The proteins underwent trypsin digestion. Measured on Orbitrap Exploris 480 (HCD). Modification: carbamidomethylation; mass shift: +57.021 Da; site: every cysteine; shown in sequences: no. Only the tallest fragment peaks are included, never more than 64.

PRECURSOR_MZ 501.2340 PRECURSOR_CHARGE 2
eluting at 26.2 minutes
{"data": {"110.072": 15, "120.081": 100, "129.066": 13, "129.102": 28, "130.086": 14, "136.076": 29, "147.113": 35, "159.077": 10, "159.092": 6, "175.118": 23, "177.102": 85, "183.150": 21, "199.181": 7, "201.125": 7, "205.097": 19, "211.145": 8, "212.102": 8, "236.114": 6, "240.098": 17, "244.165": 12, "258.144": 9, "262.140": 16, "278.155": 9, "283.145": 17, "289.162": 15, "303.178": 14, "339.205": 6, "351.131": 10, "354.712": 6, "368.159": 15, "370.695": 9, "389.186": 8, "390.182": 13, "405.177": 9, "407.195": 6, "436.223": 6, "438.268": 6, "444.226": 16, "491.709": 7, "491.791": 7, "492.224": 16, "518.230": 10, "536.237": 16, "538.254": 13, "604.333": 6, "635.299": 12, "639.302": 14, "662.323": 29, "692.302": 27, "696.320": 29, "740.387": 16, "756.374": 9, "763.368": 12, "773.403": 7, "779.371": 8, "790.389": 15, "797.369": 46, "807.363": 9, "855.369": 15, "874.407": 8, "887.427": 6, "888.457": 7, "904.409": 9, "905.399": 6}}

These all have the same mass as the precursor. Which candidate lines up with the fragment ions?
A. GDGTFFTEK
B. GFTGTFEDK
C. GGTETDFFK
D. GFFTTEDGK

B, namely GFTGTFEDK. The matched b and y ions number 2 for A, 7 for B, 3 for C and 4 for D.

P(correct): 0.99
Peak labels: 120.08 Imm-F | 129.10 y1-H2O | 130.09 y1-NH3 | 147.11 y1 | 159.08 int. TG | 177.10 a2 | 205.10 b2 | 262.14 y2 | 390.18 y7-H2O 2+ | 407.20 int. FTGT | 492.22 precursor-H2O 2+ | 538.25 y4 | 639.30 y5 | 696.32 y6 | 797.37 y7